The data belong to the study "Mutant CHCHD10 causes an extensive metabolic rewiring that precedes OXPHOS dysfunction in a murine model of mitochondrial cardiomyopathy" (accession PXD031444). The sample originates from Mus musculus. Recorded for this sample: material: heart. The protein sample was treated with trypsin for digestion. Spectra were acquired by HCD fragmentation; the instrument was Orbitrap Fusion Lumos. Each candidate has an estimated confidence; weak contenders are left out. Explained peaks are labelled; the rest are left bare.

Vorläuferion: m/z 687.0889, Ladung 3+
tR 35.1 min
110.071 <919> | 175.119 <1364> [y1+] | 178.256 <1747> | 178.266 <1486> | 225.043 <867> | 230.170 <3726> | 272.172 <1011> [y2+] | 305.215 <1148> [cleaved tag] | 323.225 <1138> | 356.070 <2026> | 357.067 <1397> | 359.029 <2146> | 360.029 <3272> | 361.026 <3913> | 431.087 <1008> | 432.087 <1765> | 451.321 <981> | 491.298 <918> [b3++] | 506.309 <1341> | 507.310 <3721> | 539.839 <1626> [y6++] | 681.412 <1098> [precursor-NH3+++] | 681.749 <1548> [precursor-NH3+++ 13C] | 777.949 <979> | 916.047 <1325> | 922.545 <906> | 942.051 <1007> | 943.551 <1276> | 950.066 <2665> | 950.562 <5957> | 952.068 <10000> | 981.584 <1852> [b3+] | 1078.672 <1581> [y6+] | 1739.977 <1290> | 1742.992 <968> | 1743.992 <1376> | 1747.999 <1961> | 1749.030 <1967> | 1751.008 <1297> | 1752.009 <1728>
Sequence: [TMTpro]-EK[TMTpro]DQFK[TMTpro]VPR, 90%
PTMs: a TMTpro tag on the N-terminus, a TMTpro tag on K2 and a TMTpro tag on K6
Molecular formula: C75[13C]21H158N18[15N]6O24
Mass error: +2.0 ppm
Matched intensity: 16%
Bond coverage: 3 of 8
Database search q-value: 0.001
Measured neutral mass: 2058.245 Da